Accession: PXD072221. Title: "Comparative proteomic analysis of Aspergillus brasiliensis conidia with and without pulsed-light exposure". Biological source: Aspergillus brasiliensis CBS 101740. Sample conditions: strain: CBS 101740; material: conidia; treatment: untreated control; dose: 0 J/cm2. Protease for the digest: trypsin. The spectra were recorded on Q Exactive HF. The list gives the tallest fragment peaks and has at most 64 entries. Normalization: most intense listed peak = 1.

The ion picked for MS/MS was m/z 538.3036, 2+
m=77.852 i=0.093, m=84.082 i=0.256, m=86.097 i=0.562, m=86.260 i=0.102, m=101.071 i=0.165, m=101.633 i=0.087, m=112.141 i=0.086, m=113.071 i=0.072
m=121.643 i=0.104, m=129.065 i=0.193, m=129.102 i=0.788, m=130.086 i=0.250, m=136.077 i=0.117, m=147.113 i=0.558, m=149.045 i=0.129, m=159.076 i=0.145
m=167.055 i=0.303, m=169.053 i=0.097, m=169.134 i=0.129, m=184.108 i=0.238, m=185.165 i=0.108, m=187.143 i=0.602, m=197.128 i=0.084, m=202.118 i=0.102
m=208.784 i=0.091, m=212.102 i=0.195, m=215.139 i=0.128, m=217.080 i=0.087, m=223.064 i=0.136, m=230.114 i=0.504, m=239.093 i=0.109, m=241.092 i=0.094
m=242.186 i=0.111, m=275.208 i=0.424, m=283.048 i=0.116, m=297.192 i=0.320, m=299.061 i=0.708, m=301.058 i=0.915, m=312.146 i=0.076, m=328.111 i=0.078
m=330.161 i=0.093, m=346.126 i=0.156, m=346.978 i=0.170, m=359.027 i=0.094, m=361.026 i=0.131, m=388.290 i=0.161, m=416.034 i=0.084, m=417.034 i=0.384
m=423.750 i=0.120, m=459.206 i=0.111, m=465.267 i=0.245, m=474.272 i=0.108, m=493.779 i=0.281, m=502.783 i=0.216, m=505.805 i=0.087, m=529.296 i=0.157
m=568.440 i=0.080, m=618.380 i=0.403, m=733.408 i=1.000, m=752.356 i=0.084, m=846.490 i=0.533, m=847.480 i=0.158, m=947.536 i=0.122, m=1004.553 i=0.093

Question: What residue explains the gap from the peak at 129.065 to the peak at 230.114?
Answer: They sit 101.049 apart, and that matches threonine (T) (residue mass 101.048).

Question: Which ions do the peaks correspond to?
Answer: 147.113 y(1) | 275.208 y(2) | 388.290 y(3) | 618.380 y(5) | 733.408 y(6) | 846.490 y(7) | 423.750 y(7)^2+ | 947.536 y(8) | 474.272 y(8)^2+ | 1004.553 y(9) | 502.783 y(9)^2+ | 129.065 b(2) | 230.114 b(3) | 129.102 y(1)-H2O | 130.086 y(1)-NH3 | 465.267 y(8)-H2O^2+ | 493.779 y(9)-H2O^2+ | 212.102 b(3)-H2O | 101.071 a(2) | 202.118 a(3) | 529.296 prec-H2O^2+ | 159.076 int. GT | 187.143 int. TL-CO | 197.128 int. TL-H2O | 215.139 int. TL | 217.080 int. DT | 242.186 int. IK | 328.111 int. DTE-H2O | 346.126 int. DTE | 459.206 int. LDTE | 84.082 Imm-K-NH3 | 86.097 Imm-L/I

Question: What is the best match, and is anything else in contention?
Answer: AGTLDTEIKK (very high, 99%)

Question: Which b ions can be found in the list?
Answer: b2 and b3.